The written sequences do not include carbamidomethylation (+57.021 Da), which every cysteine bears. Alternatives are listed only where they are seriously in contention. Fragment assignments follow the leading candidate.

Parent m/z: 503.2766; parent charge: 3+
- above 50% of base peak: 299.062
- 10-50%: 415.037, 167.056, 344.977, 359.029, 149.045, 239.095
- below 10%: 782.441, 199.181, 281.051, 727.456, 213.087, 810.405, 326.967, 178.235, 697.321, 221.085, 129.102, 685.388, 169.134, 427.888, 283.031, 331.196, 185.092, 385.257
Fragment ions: 331.196 y3 +PSK; 685.388 y6 +PKE; 782.441 y7 +P; 427.888 y11(3+); 129.102 y1-H2O; 199.181 a2
Interpretation: IIPDWTPPKEPSK (90%)
Mods: none; Calculated mass: 1506.8082 Da; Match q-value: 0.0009; Neutral mass: 1506.808 Da; Order not shown by the fragments: P3-T6, P8-E10, P11-K13

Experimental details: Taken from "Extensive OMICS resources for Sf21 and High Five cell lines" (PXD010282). The study's record names Spodoptera frugiperda and Trichoplusia ni. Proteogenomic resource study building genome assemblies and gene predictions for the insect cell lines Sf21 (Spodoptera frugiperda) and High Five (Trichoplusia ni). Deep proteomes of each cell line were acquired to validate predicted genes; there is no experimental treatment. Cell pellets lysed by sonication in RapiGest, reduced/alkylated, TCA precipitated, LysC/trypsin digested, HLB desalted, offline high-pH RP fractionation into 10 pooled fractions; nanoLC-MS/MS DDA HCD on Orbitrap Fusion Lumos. Recorded for this sample: strain: High Five; material: cells; extract: tryptic peptides, high pH reversed-phase prefractionated; method: MaxQuant Andromeda peak list, HCD FTMS. Cleaved with trypsin. Fragment peaks have been charge-reduced to 1+ wherever their charge could be determined.